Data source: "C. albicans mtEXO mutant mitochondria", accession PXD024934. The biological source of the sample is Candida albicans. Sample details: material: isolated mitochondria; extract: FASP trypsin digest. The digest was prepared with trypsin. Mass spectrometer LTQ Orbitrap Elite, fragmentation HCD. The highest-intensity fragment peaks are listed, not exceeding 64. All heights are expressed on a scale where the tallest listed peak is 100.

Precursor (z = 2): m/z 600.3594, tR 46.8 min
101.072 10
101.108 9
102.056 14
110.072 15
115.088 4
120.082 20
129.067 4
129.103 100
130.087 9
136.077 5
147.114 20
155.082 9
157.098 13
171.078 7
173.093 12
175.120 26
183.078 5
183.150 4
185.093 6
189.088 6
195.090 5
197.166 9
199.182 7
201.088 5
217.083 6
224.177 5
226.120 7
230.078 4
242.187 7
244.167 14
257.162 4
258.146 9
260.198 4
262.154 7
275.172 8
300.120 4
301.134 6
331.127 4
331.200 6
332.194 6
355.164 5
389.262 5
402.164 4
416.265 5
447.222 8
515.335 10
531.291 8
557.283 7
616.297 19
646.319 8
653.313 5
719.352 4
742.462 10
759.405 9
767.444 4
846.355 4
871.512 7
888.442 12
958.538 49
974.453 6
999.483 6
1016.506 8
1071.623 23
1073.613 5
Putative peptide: KLSENIVIQR (prob. 0.99)
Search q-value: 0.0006; Protein match: Large ribosomal subunit protein bL27m (MRP7, A0A1D8PRG0); Protein positions: 358-367; Residues whose order the peaks leave open: N5-I6, I8-Q9
Assigned peaks:
* 101.072 = immonium Q
* 101.108 = a1
* 102.056 = immonium E
* 175.120 = y1
* 224.177 = b2-H2O
* 242.187 = b2
* 331.127 = internal SEN
* 416.265 = y3
* 515.335 = y4
* 742.462 = y6
* 871.512 = y7
* 958.538 = y8
* 1071.623 = y9